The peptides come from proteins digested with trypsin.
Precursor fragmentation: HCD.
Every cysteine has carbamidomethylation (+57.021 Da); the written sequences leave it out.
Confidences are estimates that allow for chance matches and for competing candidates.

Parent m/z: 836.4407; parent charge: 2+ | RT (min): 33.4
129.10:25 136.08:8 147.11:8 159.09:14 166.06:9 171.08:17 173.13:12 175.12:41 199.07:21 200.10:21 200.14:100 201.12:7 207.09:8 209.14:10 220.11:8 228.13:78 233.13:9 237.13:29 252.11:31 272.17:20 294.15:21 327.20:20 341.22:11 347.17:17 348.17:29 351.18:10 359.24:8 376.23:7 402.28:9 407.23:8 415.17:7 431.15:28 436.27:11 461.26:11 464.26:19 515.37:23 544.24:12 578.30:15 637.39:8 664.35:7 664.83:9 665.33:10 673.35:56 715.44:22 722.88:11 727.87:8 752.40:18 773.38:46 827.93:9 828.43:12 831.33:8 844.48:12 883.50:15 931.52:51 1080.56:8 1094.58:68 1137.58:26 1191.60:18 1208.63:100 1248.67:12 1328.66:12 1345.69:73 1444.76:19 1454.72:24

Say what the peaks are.
136.08: immonium Y, 175.12: y1, 200.14: a2, 209.14: VH-CO internal, 228.13: b2, 237.13: VH internal, 252.11: HN internal, 327.20: b3, 351.18: VHN internal, 402.28: y3, 415.17: HNY internal, 436.27: a4, 464.26: b4, 515.37: y4, 578.30: b5, 664.35: y11-H2O^2+, 664.83: y11-NH3^2+, 665.33: y11-NH3^2+ isotope, 673.35: y11^2+, 715.44: y6, 722.88: y12^2+, 827.93: precursor-NH3^2+, 828.43: precursor-NH3^2+ isotope, 844.48: y7, 931.52: y8, 1094.58: y9, 1191.60: y10-NH3, 1208.63: y10, 1328.66: y11-NH3, 1345.69: y11, 1444.76: y12

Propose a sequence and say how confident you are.
NIVHNYSEAEIKVR [90%]

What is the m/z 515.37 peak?
The signal at m/z 515.37 corresponds to y4, namely the last 4 residues (IKVR), charge 1+.

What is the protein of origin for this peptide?
Epsin-1 (EPN1, Q9Y6I3), residues 12 to 25 (other genes whose proteins hold it: 1).